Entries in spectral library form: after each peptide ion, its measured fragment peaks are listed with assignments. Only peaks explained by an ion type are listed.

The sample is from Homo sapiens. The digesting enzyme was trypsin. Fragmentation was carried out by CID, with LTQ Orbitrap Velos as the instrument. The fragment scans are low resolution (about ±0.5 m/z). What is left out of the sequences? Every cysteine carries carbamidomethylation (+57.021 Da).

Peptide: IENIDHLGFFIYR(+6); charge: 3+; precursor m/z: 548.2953
1. 243.19/0.04 = b2
2. 457.40/0.05 = y3
3. 461.34/0.04 = y7^2+
4. 604.43/0.08 = y4
5. 605.40/0.03 = y4 iso1
6. 644.06/0.08 = y10^2+
7. 701.03/1.00 = y11^2+
8. 751.51/0.04 = y5
9. 756.59/0.15 = y12-H2O^2+
10. 765.54/0.28 = y12^2+
11. 808.44/0.10 = y6
12. 809.46/0.06 = y6 iso1
13. 921.67/0.04 = y7
Confidence in the match: 99%